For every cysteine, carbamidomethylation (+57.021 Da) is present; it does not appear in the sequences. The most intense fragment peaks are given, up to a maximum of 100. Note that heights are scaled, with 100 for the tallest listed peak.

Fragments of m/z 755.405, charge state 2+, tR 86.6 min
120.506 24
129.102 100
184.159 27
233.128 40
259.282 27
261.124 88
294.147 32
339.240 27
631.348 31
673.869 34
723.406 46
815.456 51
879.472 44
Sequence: YPIKEPFVELM(+15.99)K (probable)
Elemental formula: C72H112N14O19S
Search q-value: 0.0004
Organism: Chlamydomonas reinhardtii
Measured neutral mass: 1508.795 Da
Annotated peaks:
m/z 129.102: y1-H2O
m/z 233.128: a2
m/z 261.124: b2
m/z 294.147: y2
m/z 339.240: internal PIK
m/z 631.348: b5
m/z 673.869: y11^2
m/z 723.406: precursor-CH4SO^2
m/z 879.472: y7

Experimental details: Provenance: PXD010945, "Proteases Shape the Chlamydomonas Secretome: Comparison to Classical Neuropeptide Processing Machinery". The origin of the sample is Chlamydomonas reinhardtii. Conditions of this sample: material: soluble secretome of mating gametes; extract: SDS-PAGE gel slice, tryptic digest. Enzyme used for proteolysis: trypsin. These spectra were measured on Orbitrap Fusion.